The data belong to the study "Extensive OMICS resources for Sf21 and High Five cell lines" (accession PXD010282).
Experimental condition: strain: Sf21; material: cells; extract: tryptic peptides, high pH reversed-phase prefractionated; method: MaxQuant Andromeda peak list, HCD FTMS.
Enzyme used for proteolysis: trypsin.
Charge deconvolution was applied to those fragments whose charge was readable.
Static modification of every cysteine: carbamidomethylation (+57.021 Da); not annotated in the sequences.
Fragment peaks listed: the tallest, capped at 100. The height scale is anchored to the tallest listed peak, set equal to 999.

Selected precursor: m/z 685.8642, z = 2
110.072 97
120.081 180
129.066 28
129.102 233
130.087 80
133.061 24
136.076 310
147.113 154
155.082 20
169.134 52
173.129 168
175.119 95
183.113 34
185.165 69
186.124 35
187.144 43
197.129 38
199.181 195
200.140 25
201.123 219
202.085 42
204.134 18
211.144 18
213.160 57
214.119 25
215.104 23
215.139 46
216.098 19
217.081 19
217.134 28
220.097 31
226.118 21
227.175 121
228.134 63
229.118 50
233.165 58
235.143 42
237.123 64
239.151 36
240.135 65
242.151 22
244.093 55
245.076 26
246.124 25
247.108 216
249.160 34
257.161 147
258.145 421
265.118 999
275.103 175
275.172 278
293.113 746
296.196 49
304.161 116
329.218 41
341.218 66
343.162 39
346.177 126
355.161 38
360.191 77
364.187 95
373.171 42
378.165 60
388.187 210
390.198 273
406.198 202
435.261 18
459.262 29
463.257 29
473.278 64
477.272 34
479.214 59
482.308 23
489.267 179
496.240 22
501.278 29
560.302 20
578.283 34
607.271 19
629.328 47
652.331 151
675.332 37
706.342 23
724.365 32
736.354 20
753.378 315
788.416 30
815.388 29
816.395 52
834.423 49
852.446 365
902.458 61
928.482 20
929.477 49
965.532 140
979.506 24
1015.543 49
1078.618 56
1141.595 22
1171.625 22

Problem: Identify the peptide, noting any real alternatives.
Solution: EYLIVTYVDQK
Assignment confidence: 0.99

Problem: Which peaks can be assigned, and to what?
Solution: 129.102 [y1-H2O], 130.087 [y1-NH3], 136.076 [imm. Y], 147.113 [y1], 173.129 [VT-CO internal], 183.113 [VT-H2O internal], 185.165 [IV-CO internal], 199.181 [LI-CO internal], 201.123 [VT internal], 213.160 [IV internal], 215.104 [VD internal], 216.098 [DQ-CO internal], 227.175 [LI internal], 244.093 [DQ internal], 257.161 [y2-H2O], 258.145 [y2-NH3], 265.118 [a2], 275.103 [b2-H2O], 275.172 [y2], 293.113 [b2], 343.162 [VDQ internal], 346.177 [VTY-H2O internal], 364.187 [VTY internal], 373.171 [y3-NH3], 378.165 [YVD internal], 388.187 [b3-H2O], 390.198 [y3], 406.198 [b3], 463.257 [VTYV internal], 477.272 [IVTY internal], 479.214 [TYVD internal], 489.267 [y4], 652.331 [y5], 736.354 [y6-NH3], 753.378 [y6], 852.446 [y7], 965.532 [y8], 1078.618 [y9]

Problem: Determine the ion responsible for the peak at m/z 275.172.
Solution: Peak at m/z 275.172, assigned y2: the last 2 residues (QK), charge 1+.

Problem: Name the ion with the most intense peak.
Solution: The identity of the m/z 265.118 peak is a2: the first 2 residues (EY), charge 1+, minus CO.

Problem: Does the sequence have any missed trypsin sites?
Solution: Zero.